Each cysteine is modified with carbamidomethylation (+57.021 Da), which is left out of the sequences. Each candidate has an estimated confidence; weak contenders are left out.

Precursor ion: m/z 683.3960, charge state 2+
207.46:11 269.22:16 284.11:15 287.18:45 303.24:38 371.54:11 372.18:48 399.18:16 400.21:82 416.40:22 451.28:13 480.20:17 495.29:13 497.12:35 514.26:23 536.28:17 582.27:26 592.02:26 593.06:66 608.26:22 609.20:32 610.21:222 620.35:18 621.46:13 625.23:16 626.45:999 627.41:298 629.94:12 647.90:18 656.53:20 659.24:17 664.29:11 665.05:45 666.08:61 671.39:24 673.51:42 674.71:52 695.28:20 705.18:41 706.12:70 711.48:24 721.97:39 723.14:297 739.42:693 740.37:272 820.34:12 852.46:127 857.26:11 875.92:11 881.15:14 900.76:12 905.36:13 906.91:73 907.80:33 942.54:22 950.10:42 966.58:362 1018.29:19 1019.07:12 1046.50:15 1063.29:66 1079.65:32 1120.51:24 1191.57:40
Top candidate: DGNINILPLLQR
Match probability: 0.99
Alternatives: none close
PTMs: none
Monoisotopic mass: 1364.7776 Da
Cleavages seen: 8 of 11
Observed mass: 1364.777 Da
Residues whose order the peaks leave open: D1-N3, P8-L9
Fragment annotation:
287.18: b3
303.24: y2
372.18: a4
400.21: b4
416.40: y3
497.12: b5-NH3
514.26: b5
608.26: y5-H2O
610.21: b6-NH3
626.45: y5
723.14: b7-NH3
739.42: y6
852.46: y7
966.58: y8
1079.65: y9
1191.57: b11

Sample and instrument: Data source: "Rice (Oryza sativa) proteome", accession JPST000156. The sample comes from Oryza sativa. The peptides result from digestion with trypsin. The peptides were measured on LTQ Orbitrap. Fragments were measured at unit resolution, so match them within 0.5 m/z.